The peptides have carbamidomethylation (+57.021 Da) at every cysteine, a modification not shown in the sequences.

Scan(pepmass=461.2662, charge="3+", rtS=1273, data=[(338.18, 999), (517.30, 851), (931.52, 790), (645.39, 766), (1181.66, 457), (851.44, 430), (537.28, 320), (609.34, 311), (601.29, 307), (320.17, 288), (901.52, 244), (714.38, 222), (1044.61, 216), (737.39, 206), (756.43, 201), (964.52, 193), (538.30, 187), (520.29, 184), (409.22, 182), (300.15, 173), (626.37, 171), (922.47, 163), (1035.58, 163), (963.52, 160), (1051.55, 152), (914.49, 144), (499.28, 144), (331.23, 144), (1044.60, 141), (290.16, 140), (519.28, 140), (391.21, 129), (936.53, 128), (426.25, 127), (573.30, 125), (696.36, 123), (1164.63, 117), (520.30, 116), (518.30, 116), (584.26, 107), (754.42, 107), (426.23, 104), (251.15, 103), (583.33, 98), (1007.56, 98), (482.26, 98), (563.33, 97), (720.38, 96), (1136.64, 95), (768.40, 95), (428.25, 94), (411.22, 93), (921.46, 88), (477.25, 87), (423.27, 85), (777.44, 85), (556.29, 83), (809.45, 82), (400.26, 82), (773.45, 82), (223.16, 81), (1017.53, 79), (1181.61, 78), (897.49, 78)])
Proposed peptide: SIHISAQKGEIAK (very strong)
Modifications: none
Chemical formula: C60H104N18O19
Mass error: +3.1 ppm
Explained intensity: 54%
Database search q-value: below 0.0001
From protein: Uridine phosphorylase (deoD, A0A3M7TEY6)
Organism: Chryseobacterium nematophagum
Order not fixed by the main ion series: S1-I2, G9-E10, A12-K13
Labelled peaks: 223.16 -> internal-IH-CO | 251.15 -> internal-IH | 300.15 -> internal-GEI | 320.17 -> b3-H2O | 331.23 -> y3 | 338.18 -> b3 | 428.25 -> internal-KGEI | 499.28 -> y5-H2O | 517.30 -> y5 | 520.29 -> b5-H2O | 538.30 -> b5 | 609.34 -> b6 | 645.39 -> y6 | 737.39 -> b7 | 756.43 -> y7-NH3 | 773.45 -> y7 | 914.49 -> y9-NH3 | 931.52 -> y9 | 1044.60 -> y10 | 1051.55 -> b10 | 1136.64 -> a11 | 1164.63 -> b11 | 1181.66 -> y11

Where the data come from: organism=Chryseobacterium nematophagum. Sample details: material: culture supernatant (secreted proteins); time: overnight culture; extract: TCA precipitation. Protease: trypsin. Acquisition instrument: timsTOF HT.